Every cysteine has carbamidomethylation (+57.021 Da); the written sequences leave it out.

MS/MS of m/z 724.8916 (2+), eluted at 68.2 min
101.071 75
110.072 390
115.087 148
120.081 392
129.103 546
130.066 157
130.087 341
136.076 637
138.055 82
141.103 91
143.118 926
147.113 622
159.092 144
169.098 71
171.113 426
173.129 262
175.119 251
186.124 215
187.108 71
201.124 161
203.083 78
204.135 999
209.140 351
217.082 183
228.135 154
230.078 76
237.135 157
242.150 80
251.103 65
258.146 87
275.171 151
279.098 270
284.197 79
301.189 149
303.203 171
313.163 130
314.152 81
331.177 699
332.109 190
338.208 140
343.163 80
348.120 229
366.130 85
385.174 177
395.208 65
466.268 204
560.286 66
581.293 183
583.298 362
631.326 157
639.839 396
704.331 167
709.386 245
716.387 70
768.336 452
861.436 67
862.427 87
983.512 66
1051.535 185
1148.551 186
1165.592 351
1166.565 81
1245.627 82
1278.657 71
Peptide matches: {"GILNDNIKDYVGK": "99%"}
Mods: none; Formula: C64H105N17O21; Theoretical neutral mass: 1447.7671 Da; Mass error: +1.1 ppm; Intensity explained: 57%; Backbone bonds with an ion: 9 of 12; Residues the ladder does not order: G1-I2, D5-I7
Fragment ions:
101.071 75 ?
110.072 390 ?
115.087 148 ?
120.081 392 ?
129.103 546 y1-H2O
130.066 157 ?
130.087 341 y1-NH3
136.076 637 Imm-Y
138.055 82 ?
141.103 91 ?
143.118 926 a2
147.113 622 y1
159.092 144 ?
169.098 71 ?
171.113 426 b2
173.129 262 ?
175.119 251 ?
186.124 215 y2-H2O
187.108 71 y2-NH3
201.124 161 ?
203.083 78 ?
204.135 999 y2
209.140 351 ?
217.082 183 ?
228.135 154 internal-LN
230.078 76 internal-ND
237.135 157 ?
242.150 80 ?
251.103 65 internal-DY-CO
258.146 87 ?
275.171 151 ?
279.098 270 internal-DY
284.197 79 b3
301.189 149 ?
303.203 171 y3
313.163 130 ?
314.152 81 ?
331.177 699 ?
332.109 190 ?
338.208 140 ?
343.163 80 internal-LND
348.120 229 ?
366.130 85 ?
385.174 177 ?
395.208 65 ?
466.268 204 y4
560.286 66 ?
581.293 183 y5
583.298 362 y10 2+
631.326 157 y11-NH3 2+
639.839 396 y11 2+
704.331 167 ?
709.386 245 y6
716.387 70 parent-NH3 2+
768.336 452 ?
861.436 67 ?
862.427 87 ?
983.512 66 b9
1051.535 185 y9
1148.551 186 y10-NH3
1165.592 351 y10
1166.565 81 ?
1245.627 82 ?
1278.657 71 y11

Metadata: Species: Homo sapiens. Recorded for this sample: method: label-free. The proteins underwent trypsin digestion. Method used for fragmentation: HCD.